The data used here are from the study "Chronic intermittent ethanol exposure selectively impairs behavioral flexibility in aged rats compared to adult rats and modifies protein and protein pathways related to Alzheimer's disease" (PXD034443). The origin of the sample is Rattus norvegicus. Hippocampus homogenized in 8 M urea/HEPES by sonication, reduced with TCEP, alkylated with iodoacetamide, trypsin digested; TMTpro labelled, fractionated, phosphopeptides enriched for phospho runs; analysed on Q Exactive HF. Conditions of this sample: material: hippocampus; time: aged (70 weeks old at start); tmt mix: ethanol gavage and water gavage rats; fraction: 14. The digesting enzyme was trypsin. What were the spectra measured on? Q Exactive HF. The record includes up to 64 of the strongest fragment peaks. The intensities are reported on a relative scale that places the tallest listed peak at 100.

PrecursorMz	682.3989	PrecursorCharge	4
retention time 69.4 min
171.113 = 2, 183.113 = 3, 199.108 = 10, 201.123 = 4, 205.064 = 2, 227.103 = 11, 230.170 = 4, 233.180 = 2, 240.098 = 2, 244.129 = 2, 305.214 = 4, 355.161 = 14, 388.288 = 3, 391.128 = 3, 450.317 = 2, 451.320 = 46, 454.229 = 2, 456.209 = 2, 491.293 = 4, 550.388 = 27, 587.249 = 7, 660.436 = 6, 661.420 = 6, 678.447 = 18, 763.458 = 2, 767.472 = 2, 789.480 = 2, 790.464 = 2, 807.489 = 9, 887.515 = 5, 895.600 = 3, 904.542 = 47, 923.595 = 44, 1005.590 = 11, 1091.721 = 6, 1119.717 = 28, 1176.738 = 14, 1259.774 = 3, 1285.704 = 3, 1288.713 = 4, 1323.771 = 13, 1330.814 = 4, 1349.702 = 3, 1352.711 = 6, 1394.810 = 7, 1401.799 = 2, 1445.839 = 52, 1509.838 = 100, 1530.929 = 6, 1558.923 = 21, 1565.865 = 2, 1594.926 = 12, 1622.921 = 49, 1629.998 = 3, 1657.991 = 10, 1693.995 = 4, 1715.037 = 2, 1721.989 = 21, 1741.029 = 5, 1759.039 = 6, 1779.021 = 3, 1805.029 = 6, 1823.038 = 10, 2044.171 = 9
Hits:
#1 [+304.2071]-WK[+304.2071]PVGM[+15.9949]ADLVTPEQVK[+304.2071] (99%)
Modified residues: a TMTpro tag on the N-terminus, a TMTpro tag on K2, oxidation on M6 and a TMTpro tag on K16; Calculated mass: 2725.5658 Da; Precursor error: +0.2 ppm; Intensity explained: 91%; Backbone bonds with an ion: 14 of 15; Organism: Rattus norvegicus; Observed mass: 2725.566 Da; Stretches of unproven order: P3-V4
Peak labels:
m/z 171.113: int(TP-CO)
m/z 183.113: int(VT-H2O)
m/z 199.108: int(TP)
m/z 201.123: int(VT)
m/z 205.064: int(GM[+15.9949])
m/z 227.103: int(PE)
m/z 305.214: cleaved tag
m/z 355.161: int(PEQ)
m/z 391.128: int(GM[+15.9949]AD)
m/z 451.320: y1+
m/z 454.229: int(PEQV)
m/z 456.209: int(TPEQ)
m/z 491.293: b1+
m/z 550.388: y2+
m/z 587.249: int(PVGM[+15.9949]AD)
m/z 660.436: y3-H2O+
m/z 661.420: y3-NH3+
m/z 678.447: y3+
m/z 789.480: y4-H2O+
m/z 790.464: y4-NH3+
m/z 807.489: y4+
m/z 887.515: y5-NH3+
m/z 895.600: a2+
m/z 904.542: y5+
m/z 923.595: b2+
m/z 1005.590: y6+
m/z 1091.721: a4+
m/z 1119.717: b4+
m/z 1176.738: b5+
m/z 1259.774: b6-CH4SO+
m/z 1323.771: b6+
m/z 1330.814: b7-CH4SO+
m/z 1394.810: b7+
m/z 1445.839: b8-CH4SO+
m/z 1509.838: b8+
m/z 1558.923: b9-CH4SO+
m/z 1594.926: a9+
m/z 1622.921: b9+
m/z 1657.991: b10-CH4SO+
m/z 1693.995: a10+
m/z 1721.989: b10+
m/z 1759.039: b11-CH4SO+
m/z 1805.029: b11-H2O+
m/z 1823.038: b11+